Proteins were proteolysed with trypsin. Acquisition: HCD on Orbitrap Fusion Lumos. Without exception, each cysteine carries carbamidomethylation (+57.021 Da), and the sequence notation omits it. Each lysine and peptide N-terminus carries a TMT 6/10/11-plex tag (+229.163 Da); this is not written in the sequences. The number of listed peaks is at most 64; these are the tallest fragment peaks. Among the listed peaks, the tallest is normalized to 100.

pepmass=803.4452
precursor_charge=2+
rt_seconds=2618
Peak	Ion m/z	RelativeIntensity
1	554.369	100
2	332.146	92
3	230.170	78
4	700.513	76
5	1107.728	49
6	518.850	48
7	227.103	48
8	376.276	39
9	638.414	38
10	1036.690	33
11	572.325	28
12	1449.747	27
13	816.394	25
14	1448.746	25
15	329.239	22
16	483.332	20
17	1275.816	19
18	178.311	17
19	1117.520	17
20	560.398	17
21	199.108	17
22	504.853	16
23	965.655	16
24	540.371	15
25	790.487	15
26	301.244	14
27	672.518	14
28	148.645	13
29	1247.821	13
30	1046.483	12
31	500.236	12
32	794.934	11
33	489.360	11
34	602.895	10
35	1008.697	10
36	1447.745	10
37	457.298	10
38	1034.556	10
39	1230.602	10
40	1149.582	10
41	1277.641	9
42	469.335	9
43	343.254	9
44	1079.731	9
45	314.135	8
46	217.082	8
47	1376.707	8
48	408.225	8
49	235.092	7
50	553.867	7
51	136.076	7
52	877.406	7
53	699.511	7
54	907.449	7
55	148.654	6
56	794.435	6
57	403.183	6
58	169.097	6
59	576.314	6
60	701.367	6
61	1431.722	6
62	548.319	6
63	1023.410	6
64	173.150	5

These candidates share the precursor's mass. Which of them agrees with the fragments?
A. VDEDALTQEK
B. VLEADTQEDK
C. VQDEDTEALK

Selected: C, VQDEDTEALK. b and y ion matches: 4 for A, 4 for B and 15 for C.

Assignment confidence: confident
Assignments:
cleaved tag: 230.170
a1: 301.244
b1: 329.239
y1: 376.276
b2: 457.298
y2: 489.360
y3: 560.398
b3: 572.325
b4: 701.367
y5: 790.487
prec-H2O 2+: 794.435
prec-NH3 2+: 794.934
b5: 816.394
y7: 1034.556
b7: 1046.483
b8: 1117.520
y8: 1149.582
b9: 1230.602
y9: 1277.641